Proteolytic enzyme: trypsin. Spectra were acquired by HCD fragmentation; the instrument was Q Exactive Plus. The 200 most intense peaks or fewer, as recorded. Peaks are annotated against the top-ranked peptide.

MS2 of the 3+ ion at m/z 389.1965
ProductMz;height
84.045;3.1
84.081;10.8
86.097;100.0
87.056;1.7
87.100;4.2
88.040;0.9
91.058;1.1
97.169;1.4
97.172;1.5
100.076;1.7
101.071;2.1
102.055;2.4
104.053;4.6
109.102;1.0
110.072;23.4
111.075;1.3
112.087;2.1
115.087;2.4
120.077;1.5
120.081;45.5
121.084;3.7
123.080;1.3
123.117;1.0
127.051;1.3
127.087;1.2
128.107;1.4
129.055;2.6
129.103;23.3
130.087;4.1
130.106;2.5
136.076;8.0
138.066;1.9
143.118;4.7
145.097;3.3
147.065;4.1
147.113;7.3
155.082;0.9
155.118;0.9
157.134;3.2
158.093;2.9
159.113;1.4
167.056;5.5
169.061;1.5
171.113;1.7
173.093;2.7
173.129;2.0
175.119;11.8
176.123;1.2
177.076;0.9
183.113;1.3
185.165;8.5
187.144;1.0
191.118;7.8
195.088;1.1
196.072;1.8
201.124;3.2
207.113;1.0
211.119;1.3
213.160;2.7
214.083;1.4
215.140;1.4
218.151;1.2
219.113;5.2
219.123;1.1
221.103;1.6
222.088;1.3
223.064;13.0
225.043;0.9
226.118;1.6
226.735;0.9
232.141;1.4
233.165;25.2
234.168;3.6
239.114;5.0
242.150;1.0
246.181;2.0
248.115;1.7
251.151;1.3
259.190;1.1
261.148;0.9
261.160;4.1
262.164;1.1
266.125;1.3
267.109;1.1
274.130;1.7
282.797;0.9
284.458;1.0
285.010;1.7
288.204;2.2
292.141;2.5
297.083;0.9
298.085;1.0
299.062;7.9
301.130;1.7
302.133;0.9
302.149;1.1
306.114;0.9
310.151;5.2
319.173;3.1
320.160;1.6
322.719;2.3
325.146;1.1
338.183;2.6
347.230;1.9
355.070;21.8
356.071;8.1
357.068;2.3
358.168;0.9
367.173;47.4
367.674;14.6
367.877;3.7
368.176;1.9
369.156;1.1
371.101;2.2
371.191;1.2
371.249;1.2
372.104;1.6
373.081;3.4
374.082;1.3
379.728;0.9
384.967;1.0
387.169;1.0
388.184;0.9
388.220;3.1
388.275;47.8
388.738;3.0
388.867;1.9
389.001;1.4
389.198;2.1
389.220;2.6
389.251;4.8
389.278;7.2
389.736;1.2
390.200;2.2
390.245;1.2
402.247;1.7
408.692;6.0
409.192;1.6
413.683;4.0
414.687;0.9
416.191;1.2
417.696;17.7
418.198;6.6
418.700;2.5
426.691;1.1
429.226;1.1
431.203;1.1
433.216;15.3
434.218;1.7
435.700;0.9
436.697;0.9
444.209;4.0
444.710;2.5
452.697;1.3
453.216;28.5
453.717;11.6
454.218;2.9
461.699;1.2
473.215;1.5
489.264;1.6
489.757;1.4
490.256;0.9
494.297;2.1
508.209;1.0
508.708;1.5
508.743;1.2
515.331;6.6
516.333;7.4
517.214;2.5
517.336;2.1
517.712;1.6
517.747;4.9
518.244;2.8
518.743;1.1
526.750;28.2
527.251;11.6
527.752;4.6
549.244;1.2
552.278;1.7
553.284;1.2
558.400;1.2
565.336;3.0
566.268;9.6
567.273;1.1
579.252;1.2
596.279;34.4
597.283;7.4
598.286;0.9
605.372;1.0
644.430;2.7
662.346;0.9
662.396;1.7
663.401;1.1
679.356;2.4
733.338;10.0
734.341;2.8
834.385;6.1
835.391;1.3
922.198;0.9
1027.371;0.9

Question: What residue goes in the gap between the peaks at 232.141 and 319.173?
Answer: The distance between the peaks is 87.032, which fits the residue mass of serine (S), 87.032.

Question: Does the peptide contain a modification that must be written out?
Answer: No modification to report.

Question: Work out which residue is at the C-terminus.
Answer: The residue is arginine (R).

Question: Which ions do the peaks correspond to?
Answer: 175.119 (y1 +R), 232.141 (y2 +G), 319.173 (y3 +S), 433.216 (y4 +N), 596.279 (y5 +Y), 733.338 (y6 +H), 367.173 (y6++), 834.385 (y7 +T), 417.696 (y7++), 453.216 (y8++ +A), 526.750 (y9++ +F), 261.160 (b2 +LF), 158.093 (y1-NH3), 302.149 (y3-NH3), 416.191 (y4-NH3), 579.252 (y5-NH3), 358.168 (y6-H2O++), 408.692 (y7-H2O++), 444.209 (y8-H2O++), 517.747 (y9-H2O++), 233.165 (a2), 389.198 (prec+++), 145.097 (int(AT-CO)), 155.082 (int(AT-H2O)), 173.093 (int(AT)), 191.118 (int(FA-CO)), 211.119 (int(TH-CO)), 219.113 (int(FA)), 221.103 (int(TH-H2O)), 239.114 (int(TH)), 292.141 (int(ATH-H2O)), 301.130 (int(HY)), 310.151 (int(ATH)), 320.160 (int(FAT)), 473.215 (int(ATHY)), 86.097 (imm(L/I)), 87.056 (imm(N)), 110.072 (imm(H)), 112.087 (imm(R-NH3)), 120.081 (imm(F)), 136.076 (imm(Y)), 87.100 (imm(L/I) M+1), 111.075 (imm(H) M+1), 121.084 (imm(F) M+1), 176.123 (y1 M+1), 234.168 (a2 M+1), 262.164 (b2 M+1), 367.674 (y6++ M+1), 368.176 (y6++ M+2), 409.192 (y7-H2O++ M+1), 418.198 (y7++ M+1), 418.700 (y7++ M+2), 434.218 (y4 M+1), 444.710 (y8-H2O++ M+1), 453.717 (y8++ M+1), 454.218 (y8++ M+2), 518.244 (y9-H2O++ M+1), 518.743 (y9-H2O++ M+2), 527.251 (y9++ M+1), 527.752 (y9++ M+2), 597.283 (y5 M+1), 598.286 (y5 M+2), 734.341 (y6 M+1), 835.391 (y7 M+1)

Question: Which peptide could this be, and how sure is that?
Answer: {"LFATHYNSGR": "confident, 99%"}

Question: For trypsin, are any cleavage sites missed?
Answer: No missed sites.

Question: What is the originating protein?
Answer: Midasin (Dmel\CG13185, A8DYB0), residues 826 to 835.

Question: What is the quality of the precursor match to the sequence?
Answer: theoretical_mz=389.1965; error=+0.1 ppm.